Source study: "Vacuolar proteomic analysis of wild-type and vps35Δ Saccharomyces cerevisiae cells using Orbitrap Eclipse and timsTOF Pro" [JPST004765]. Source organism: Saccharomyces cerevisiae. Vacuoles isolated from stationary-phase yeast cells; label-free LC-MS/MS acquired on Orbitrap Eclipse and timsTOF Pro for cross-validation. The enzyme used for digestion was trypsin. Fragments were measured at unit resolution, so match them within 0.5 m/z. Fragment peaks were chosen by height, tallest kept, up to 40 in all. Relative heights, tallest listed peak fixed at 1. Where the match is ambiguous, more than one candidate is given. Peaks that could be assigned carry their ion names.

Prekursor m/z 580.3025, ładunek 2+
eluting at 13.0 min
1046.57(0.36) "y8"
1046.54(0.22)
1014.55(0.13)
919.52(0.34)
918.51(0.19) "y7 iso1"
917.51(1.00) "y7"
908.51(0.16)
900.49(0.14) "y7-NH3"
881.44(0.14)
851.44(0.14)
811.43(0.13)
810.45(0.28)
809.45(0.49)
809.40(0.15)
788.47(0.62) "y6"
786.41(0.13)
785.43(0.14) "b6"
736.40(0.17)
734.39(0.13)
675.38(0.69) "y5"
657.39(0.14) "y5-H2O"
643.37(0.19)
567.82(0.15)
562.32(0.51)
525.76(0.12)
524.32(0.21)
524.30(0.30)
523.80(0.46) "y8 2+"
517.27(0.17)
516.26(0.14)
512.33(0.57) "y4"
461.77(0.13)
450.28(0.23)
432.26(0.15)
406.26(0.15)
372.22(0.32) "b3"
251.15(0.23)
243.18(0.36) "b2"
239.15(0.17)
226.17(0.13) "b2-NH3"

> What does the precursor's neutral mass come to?
1158.590 Da, obtained as 2 × (m/z − 1.00728).

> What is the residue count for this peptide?
9 residues in total.

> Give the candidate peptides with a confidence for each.
IEELYHLDK (0.99)

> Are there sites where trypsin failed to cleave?
There are none.

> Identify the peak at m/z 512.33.
The identity of the m/z 512.33 peak is y4: the last 4 residues (HLDK), charge 1+.